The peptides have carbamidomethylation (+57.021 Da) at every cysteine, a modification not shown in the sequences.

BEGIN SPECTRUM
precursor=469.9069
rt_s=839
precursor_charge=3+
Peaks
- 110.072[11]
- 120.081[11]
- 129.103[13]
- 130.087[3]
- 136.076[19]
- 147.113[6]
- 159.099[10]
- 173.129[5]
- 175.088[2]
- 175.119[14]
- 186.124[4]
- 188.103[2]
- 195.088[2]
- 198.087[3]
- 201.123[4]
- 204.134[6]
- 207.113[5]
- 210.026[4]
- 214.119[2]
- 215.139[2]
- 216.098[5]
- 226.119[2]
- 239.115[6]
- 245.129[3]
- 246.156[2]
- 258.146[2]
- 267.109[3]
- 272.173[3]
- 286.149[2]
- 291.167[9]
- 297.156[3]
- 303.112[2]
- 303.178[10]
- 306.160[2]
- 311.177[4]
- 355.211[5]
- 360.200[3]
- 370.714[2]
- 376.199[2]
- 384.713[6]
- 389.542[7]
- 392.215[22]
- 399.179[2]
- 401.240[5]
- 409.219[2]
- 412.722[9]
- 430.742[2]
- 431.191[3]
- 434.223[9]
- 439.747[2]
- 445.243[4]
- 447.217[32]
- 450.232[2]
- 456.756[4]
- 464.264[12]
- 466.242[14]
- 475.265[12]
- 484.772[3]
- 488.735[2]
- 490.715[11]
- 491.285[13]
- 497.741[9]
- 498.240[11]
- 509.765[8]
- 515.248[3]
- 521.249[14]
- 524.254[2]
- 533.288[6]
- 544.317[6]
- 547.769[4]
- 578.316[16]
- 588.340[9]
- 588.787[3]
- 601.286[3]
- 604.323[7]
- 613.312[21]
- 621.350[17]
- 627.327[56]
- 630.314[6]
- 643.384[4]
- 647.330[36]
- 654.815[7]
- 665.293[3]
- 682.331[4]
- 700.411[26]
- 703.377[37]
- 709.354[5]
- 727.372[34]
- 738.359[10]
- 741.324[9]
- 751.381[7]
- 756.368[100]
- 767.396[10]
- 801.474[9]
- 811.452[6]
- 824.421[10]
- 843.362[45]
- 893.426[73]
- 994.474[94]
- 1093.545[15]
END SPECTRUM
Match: VNTVTHEYAFAR
Confidence: secure
Other candidates: n/a
Modified residues: none | Mass error: +3.3 ppm | Explained intensity: 46% | Bonds covered: 10 of 11 | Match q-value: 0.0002 | From protein: Uncharacterized protein (PPAR00522_LOCUS14745, A0A7S0YK07) | Measured neutral mass: 1406.699 Da | Residues the ladder does not order: A9-F10
Identified fragments: 110.072: immonium H, 120.081: immonium F, 136.076: immonium Y, 173.129: int. TV-CO, 175.119: y1, 186.124: a2, 188.103: int. NT-CO, 198.087: int. NT-H2O, 201.123: int. TV, 214.119: b2, 216.098: int. NT, 239.115: int. TH, 246.156: y2, 267.109: int. HE, 297.156: b3-H2O, 376.199: y3-NH3, 447.217: y7++, 464.264: y4, 488.735: y8-H2O++, 497.741: y8++, 498.240: y8++ iso1, 627.327: y5, 654.815: y11++, 738.359: y6-H2O, 756.368: y6, 893.426: y7, 994.474: y8, 1093.545: y9

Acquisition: Taxon: Polytomella sp. SAG 198.80. Sample conditions: strain: SAG 198.80; material: cells; medium: HAP medium with acetate (1 gC/L); time: exponential growth phase. Proteins were subjected to digestion with trypsin. Instrument used: Q Exactive HF.